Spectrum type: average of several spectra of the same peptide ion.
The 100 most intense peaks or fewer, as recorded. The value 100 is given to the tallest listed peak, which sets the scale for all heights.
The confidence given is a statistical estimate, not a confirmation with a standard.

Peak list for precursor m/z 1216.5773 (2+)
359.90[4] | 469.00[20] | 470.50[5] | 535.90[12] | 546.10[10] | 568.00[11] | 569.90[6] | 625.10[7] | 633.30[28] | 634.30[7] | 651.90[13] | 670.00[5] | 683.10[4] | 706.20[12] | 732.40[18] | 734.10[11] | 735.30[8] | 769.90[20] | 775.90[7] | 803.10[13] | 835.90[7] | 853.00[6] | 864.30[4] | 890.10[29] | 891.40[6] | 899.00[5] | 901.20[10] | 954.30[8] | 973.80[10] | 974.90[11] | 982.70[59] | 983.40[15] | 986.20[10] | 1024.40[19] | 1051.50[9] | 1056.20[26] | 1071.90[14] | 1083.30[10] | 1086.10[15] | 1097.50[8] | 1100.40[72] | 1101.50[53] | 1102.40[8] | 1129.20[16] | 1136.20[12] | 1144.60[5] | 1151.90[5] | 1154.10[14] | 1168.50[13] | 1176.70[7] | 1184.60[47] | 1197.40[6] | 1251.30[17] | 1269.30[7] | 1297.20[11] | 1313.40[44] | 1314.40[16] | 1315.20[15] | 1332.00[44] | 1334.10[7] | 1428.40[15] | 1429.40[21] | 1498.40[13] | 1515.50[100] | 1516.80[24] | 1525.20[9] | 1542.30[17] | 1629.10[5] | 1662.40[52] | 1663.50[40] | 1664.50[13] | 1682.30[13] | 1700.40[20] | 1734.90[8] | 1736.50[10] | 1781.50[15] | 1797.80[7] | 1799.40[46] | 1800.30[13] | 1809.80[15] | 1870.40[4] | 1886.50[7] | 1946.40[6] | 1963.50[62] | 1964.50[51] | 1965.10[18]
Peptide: SSM(ox)M(ox)PGFFSDVNPLSAVSSVVNK, confident, 99%
Elemental formula: C105H166N26O36S2
Calculated mass: 2431.1399 Da
Backbone bonds with an ion: 15 of 22
Protein: Protein piccolo (Pclo, Q9JKS6)
Residues: 146-168
Fragment ions: 359.90 is y3, 546.10 is y5, 633.30 is y6, 803.10 is y8, 890.10 is y9, 1100.40 is y11, 1313.40 is y13, 1428.40 is y14, 1515.50 is y15, 1662.40 is y16, 1809.80 is y17, 982.70 is y19++, 1129.20 is y21++, 469.00 is b4, 769.90 is b7, 1429.40 is b13, 1542.30 is b14, 1700.40 is b16, 1799.40 is b17, 1886.50 is b18, 1083.30 is y11-NH3, 1197.40 is y12-NH3, 1498.40 is y15-NH3, 899.00 is b8-H2O, 1525.20 is b14-NH3, 1682.30 is b16-H2O, 1781.50 is b17-H2O, 986.20 is b9-H2O or y10-NH3, 634.30 is y6 isotope, 1101.50 is y11 isotope, 1314.40 is y13 isotope, 1663.50 is y16 isotope, 1800.30 is b17 isotope

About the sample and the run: Sample species: Rattus norvegicus. The fragments were produced by CID. Fragment m/z values are accurate only to about 0.5.